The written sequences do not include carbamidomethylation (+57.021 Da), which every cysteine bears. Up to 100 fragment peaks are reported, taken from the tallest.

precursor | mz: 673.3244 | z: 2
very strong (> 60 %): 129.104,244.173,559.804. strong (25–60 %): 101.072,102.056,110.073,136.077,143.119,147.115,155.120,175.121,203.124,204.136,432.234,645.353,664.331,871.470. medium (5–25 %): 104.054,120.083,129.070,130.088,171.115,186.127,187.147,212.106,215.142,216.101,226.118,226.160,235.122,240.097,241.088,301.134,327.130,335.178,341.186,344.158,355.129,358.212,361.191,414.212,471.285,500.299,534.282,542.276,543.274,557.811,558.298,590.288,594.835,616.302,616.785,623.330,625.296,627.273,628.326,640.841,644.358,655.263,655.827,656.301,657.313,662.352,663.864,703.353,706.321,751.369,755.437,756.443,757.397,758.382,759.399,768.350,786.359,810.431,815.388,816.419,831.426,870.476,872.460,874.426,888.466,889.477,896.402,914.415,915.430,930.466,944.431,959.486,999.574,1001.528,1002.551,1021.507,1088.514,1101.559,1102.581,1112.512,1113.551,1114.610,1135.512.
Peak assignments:
* 147.115 = y1 +K
* 204.136 = y2 +G
* 335.178 = y3 +M
* 432.234 = y4 +P
* 810.431 = y7 +HLQ
* 1088.514 = y9 +DY
* 786.359 = b6
* 914.415 = b7 +Q
* 129.104 = y1-H2O
* 130.088 = y1-NH3
* 186.127 = y2-H2O
* 543.274 = y5-NH3
* 240.097 = b2-H2O
* 241.088 = b2-NH3
* 355.129 = b3-H2O
* 655.263 = b5-H2O
* 768.350 = b6-H2O
* 896.402 = b7-H2O
* 102.056 = a1
* 542.276 = YHLQ internal
* 101.072 = immonium Q
* 104.054 = immonium M
* 110.073 = immonium H
* 136.077 = immonium Y
What it could be:
  EQDYHLQPMGK: secure, 99%
Elemental formula: C58H88N16O19S
Monoisotopic mass: 1344.6132 Da
Share of listed intensity explained: 35%
Cleavages seen: 7 of 10
Protein match: Anoctamin-6 (ANO6, Q4KMQ2)
Residues: 650-660
Organism: Homo sapiens
Precursor neutral mass: 1344.634 Da
Order not shown by the fragments: E1-Q2, D3-Y4, H5-L6

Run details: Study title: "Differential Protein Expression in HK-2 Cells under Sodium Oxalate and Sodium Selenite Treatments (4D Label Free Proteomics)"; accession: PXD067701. The sample analysed here came from Homo sapiens. For digestion, trypsin was used. Instrument: Q Exactive (fragmentation by HCD).